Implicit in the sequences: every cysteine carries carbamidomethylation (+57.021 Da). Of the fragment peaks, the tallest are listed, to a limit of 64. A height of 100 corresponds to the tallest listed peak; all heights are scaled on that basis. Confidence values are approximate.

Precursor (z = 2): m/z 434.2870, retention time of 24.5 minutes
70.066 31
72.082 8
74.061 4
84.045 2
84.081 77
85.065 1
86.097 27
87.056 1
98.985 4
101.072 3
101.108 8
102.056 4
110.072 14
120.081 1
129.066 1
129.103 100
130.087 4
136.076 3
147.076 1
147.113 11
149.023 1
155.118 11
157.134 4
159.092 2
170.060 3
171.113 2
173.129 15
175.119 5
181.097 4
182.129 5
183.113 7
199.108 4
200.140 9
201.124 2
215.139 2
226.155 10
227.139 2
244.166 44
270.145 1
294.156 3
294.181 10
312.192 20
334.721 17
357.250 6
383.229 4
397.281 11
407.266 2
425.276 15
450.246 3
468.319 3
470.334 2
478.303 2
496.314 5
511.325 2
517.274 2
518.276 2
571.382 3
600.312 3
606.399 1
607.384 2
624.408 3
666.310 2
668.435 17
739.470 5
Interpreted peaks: 129.103 y1-H2O+ | 84.081 immonium K-NH3 | 244.166 y2+ | 70.066 immonium P | 86.097 immonium L/I | 312.192 internal PTL | 334.721 y6++ | 668.435 y6+ | 425.276 internal PTLL | 147.113 y1+ | 294.181 internal PTL-H2O | 226.155 y2-H2O+ | 200.140 b2+ | 101.108 a1+ | 183.113 b2-NH3+ | 357.250 y3+ | 182.129 b2-H2O+ | 739.470 y7+ | 383.229 internal APTL | 74.061 immonium T | 130.087 y1-NH3+ | 571.382 y5+ | 624.408 b6+ | 470.334 y4+ | 607.384 b6-NH3+ | 511.325 b5+ | 227.139 y2-NH3+ | 270.145 internal APT | 606.399 b6-H2O+
Hits:
1. KAPTLLPK: 0.99
Matched intensity: 76%; Bond coverage: 7 of 7; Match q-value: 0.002; Organism: Dicentrarchus labrax; Residues the ladder does not order: none

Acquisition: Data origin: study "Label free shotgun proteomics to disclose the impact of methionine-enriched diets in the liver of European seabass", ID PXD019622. Species of origin: Dicentrarchus labrax. Conditions of this sample: material: liver; time: 85 days of feeding. Protein cleavage by trypsin. MS used: Q Exactive.